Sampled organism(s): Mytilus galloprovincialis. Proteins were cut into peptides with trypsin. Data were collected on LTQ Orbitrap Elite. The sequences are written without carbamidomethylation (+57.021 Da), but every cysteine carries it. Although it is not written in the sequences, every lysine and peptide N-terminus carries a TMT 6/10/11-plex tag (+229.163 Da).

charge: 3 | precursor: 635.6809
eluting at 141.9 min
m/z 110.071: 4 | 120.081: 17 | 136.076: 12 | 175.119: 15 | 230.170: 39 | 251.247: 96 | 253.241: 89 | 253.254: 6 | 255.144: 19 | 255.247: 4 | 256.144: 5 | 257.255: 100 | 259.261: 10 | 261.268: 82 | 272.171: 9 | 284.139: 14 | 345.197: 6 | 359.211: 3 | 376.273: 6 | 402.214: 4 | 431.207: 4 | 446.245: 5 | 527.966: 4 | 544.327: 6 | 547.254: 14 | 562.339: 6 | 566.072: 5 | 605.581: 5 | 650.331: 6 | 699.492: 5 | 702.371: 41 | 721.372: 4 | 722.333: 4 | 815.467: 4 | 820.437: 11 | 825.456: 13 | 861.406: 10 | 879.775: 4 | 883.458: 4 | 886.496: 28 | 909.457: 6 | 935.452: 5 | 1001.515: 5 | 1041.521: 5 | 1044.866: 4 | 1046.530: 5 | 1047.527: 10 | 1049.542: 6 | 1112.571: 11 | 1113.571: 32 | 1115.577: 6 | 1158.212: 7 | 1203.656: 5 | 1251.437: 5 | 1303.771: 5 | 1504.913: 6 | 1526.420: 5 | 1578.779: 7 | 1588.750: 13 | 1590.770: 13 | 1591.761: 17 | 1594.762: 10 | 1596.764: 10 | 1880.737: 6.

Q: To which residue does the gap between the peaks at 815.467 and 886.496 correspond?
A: Measured gap 71.029 versus residue mass 71.037: a match to alanine (A).

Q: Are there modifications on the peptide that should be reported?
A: None to report.

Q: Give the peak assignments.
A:
175.12 → y1 +R
272.17 → y2 +P
702.37 → y5 +PWF
815.47 → y6 +I
886.50 → y7 +A
1001.52 → y8 +D
345.20 → b1 +D
547.25 → b3 +SD
1203.66 → b7
255.14 → y2-NH3
402.21 → y3-NH3
120.08 → imm. F
230.17 → cleaved tag

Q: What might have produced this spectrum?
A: DSDKDAIPWFPR
Confidence in the match: 99%